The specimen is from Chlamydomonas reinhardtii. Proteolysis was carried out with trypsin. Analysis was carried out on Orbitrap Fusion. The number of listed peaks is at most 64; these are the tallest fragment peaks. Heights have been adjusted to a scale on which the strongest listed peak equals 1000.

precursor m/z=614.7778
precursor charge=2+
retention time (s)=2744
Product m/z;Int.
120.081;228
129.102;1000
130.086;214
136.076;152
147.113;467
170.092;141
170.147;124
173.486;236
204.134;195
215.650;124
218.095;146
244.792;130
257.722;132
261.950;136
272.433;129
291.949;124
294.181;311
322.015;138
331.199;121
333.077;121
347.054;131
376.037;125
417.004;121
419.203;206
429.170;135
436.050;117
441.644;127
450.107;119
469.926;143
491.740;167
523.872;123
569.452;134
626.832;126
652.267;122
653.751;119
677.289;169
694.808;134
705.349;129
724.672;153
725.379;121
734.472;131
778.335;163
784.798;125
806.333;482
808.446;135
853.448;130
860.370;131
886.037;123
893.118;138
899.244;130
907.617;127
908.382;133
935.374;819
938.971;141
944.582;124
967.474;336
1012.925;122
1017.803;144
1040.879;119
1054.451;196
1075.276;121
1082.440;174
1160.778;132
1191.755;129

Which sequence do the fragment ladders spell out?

Neutral mass 1227.541 Da (precursor m/z 614.7778, 2+).

b series (read from the N-terminus; start 1.007, a proton):
b 419.203: +418.196 = a gap (residues unknown)
b 677.289: +258.086 = tentatively E + E
b 806.333: +129.044 = E
b 935.374: +129.041 = E
b 1082.440: +147.066 = F
Remaining mass between the last b ion and MH+ - H2O: 128.10 = K

These singly charged ions give only part of the sequence: {418.196}{258.086}EEFK.

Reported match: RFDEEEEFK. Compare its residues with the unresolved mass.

418.196: RFD, 418.196 by calculation
258.086: EE, 258.085 by calculation
Peptide mass: 1227.541 Da (calculated).

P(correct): 99%
Fragment assignments: {"imm(F)": 120.081, "y(1)-H2O": 129.102, "y(1)-NH3": 130.086, "y(1)": 147.113, "y(2)": 294.181, "b(3)": 419.203, "b(5)": 677.289, "a(6)": 778.335, "b(6)": 806.333, "b(7)": 935.374, "a(8)": 1054.451, "b(8)": 1082.440}